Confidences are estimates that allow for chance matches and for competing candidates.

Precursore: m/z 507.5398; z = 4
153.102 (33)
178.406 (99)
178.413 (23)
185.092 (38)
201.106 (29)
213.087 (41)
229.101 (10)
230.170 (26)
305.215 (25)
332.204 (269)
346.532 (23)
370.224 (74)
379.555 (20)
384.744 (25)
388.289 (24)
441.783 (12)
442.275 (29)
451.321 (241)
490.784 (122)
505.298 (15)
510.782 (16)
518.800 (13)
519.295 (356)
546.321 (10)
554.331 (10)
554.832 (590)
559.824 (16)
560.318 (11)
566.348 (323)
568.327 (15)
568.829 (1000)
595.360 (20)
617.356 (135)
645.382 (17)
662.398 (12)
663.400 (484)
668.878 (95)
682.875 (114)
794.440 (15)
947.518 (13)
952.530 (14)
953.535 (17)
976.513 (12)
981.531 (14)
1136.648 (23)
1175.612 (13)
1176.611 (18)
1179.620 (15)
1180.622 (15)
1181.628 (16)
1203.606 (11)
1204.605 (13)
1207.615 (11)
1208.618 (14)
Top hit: [TMTpro]-HLGRPDGVPMPDK[TMTpro] (confident)
Mods: a TMTpro tag on the N-terminus and a TMTpro tag on K13
Molecular formula: C77[13C]14H149N21[15N]4O24S
Calculated monoisotopic mass: 2026.1279 Da
Error: +1.1 ppm
Cleavages seen: 9 of 12
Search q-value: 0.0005
Ions assigned: b8++ (568.829); y3+ (663.400); b7++ (519.295); y2+ (566.348); y3++ (332.204); y1+ (451.321); b9++ (617.356); b6++ (490.784); b10++ (682.875); int. PD (213.087); int. PD-CO (185.092); int. PM-CO (201.106); b1+ (442.275); cleaved tag (305.215); b4++ (384.744); b7+++ (346.532); b8+ (1136.648); b8+++ (379.555); b7-NH3++ (510.782); b8-H2O++ (559.824); y4+ (794.440); b8-NH3++ (560.318); int. PM (229.101)

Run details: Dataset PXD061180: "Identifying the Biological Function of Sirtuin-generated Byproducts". Sampled organism(s): Homo sapiens. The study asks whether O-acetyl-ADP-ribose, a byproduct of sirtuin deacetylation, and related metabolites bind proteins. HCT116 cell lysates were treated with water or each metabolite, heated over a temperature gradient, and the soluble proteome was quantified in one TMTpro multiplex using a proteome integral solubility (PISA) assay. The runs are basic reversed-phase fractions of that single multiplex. Sample details: strain: HCT116; material: cell lysate; extract: soluble fraction after 48-58 °C heat gradient; multiplexed treatments: water control, O-acetyl-ADP-ribose, ADP-ribose, nicotinamide, NAD, AMP (1 mM each). The digesting enzyme was trypsin. MS/MS on Orbitrap Fusion Lumos, fragmentation by HCD.